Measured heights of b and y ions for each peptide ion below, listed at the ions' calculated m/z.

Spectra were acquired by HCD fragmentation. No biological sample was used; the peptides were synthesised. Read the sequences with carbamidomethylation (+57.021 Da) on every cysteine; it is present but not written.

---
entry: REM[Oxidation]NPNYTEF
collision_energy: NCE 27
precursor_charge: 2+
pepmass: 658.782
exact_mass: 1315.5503
mz_array: [166.086,286.151,295.129,322.645,379.666,396.177,433.186,461.198,511.722,547.229,559.240,576.243,644.282,758.325,770.336,884.378,921.388,1022.436,1151.479]
intensity_array: [43,3,17,2,34,19,11,64,33,86,10,9,3,92,9,1,100,75,43]
ann: ["y1","b2","y2","b5++","b6++","y3","b3","b7++","b8++","b4","y4","b9++","b5","b6","y6","y7","b7","b8","b9"]

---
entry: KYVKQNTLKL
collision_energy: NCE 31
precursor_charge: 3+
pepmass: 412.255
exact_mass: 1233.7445
mz_array: [132.102,187.144,260.168,260.197,292.166,373.281,391.234,422.766,472.300,474.329,553.832,588.372,716.430,844.525,862.478,975.562]
intensity_array: [69,12,12,100,19,19,44,25,12,12,31,19,19,50,6,12]
ann: ["y1","y3++","b4++","y2","b2","y3","b3","y7++","y8++","y4","y9++","y5","y6","y7","b7","b8"]

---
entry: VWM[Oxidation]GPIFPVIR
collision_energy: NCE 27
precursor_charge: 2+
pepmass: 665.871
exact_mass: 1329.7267
mz_array: [175.119,286.155,288.203,421.268,433.190,484.324,490.212,523.297,616.336,631.393,700.349,744.477,841.529,847.417,898.551,1045.586,1156.622]
intensity_array: [5,32,4,8,15,25,10,31,22,17,3,3,42,5,100,52,1]
ann: ["y1","b2","y2","y7++","b3","y4","b4","y9++","y10++","y5","b6","y6","y7","b7","y8","y9","b10"]

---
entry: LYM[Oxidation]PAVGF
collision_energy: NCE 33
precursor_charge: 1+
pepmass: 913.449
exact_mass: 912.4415
mz_array: [166.086,223.108,277.155,322.176,393.213,424.190,490.266,521.243,592.280,637.301,691.348]
intensity_array: [14,22,70,41,8,75,100,6,21,7,4]
ann: ["y1","y2","b2","y3","y4","b3","y5","b4","b5","y6","b6"]

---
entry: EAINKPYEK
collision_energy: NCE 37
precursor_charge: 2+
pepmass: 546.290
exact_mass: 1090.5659
mz_array: [147.113,201.087,276.155,314.171,389.708,439.219,446.250,473.237,481.769,536.271,664.366,778.409,891.493,945.468,962.531]
intensity_array: [22,33,17,3,8,12,7,3,7,100,21,36,13,1,2]
ann: ["y1","b2","y2","b3","y6++","y3","y7++","b8++","y8++","y4","y5","y6","y7","b8","y8"]

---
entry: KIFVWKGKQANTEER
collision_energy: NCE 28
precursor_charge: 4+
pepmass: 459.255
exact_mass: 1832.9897
mz_array: [175.119,242.186,267.630,304.162,324.651,337.705,387.539,389.255,396.241,433.204,449.565,482.588,488.323,516.757,531.611,534.252,569.306,580.805,593.858,648.295,673.844,701.404,719.332,723.378,796.913,847.390]
intensity_array: [40,5,14,37,2,4,11,6,5,54,23,12,16,100,64,69,82,67,11,19,30,6,13,28,8,10]
ann: ["y1","b2","y4++","y2","y5++","b5++","y10+++","b3","b10+++","y3","y11+++","y12+++","b4","y9++","y13+++","y4","y14+++","y10++","b10++","y5","y11++","b12++","y6","y12++","y13++","y7"]

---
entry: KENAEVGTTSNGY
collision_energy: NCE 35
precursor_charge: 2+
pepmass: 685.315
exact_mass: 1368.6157
mz_array: [182.081,239.103,258.145,336.172,353.146,364.682,372.188,440.178,443.225,509.246,541.225,566.267,572.267,594.778,642.273,671.336,699.294,728.357,798.363,829.405,927.405,930.453,1017.485,1131.528,1188.549]
intensity_array: [100,75,16,3,20,3,12,4,18,5,7,2,50,16,3,66,4,25,5,23,3,17,9,6,3]
ann: ["y1","y2","b2","b6++","y3","b7++","b3","y4","b4","b10++","y5","b11++","b5","b12++","y6","b6","y7","b7","y8","b8","y9","b9","b10","b11","b12"]

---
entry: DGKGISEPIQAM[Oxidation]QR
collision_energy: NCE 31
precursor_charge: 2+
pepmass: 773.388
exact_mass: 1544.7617
mz_array: [175.119,301.151,303.178,358.172,430.226,450.213,471.256,521.250,558.288,649.309,687.331,715.875,762.393,859.445,897.468,988.488,1025.526,1075.520,1096.563,1188.604,1245.626]
intensity_array: [7,20,4,48,3,7,59,12,11,18,39,24,6,100,4,21,3,86,1,11,34]
ann: ["y1","b3","y2","b4","y7++","y3","b5","y4","b6","y5","b7","y13++","y6","y7","b9","y8","b10","y9","b11","y10","y11"]

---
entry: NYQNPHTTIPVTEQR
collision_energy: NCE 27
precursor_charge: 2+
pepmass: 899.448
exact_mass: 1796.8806
mz_array: [175.119,278.114,303.178,406.172,432.220,520.215,533.268,591.317,617.268,639.844,696.865,729.389,754.327,760.894,842.473,855.374,943.521,956.422,1044.568,1069.506,1181.627,1278.680,1392.723,1495.718]
intensity_array: [4,12,25,24,4,18,9,17,2,33,12,100,14,10,19,14,28,5,36,32,14,73,16,8]
ann: ["y1","b2","y2","b3","y3","b4","y4","y10++","b5","y11++","y12++","y6","b6","y13++","y7","b7","y8","b8","y9","b9","y10","y11","y12","b13"]

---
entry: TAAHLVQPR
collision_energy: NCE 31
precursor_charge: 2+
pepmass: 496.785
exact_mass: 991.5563
mz_array: [173.092,175.119,244.129,272.172,375.224,381.188,400.230,410.743,446.262,494.272,499.299,593.341,612.383,721.399,749.442,820.479]
intensity_array: [27,24,6,24,100,31,24,57,20,24,67,12,86,4,29,22]
ann: ["b2","y1","b3","y2","y6++","b4","y3","y7++","y8++","b5","y4","b6","y5","b7","y6","y7"]

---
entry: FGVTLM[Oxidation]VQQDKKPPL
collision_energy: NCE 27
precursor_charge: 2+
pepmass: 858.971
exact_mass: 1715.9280
mz_array: [205.097,229.155,304.166,326.207,405.213,454.302,518.297,582.397,600.326,656.868,665.333,696.371,697.424,707.392,744.898,756.926,764.401,785.437,793.424,825.483,892.460,953.541,1020.518,1052.610,1135.545,1199.645,1263.640,1312.729,1391.735]
intensity_array: [2,14,2,100,3,7,2,5,2,2,3,2,2,7,7,2,2,1,2,2,2,3,1,3,3,4,3,1,26]
ann: ["b2","y2","b3","y3","b4","y4","b5","y5","y10++","y11++","b6","b12++","y6","y12++","b13++","y13++","b7","y14++","b14++","y7","b8","y8","b9","y9","b10","y10","b11","y11","b12"]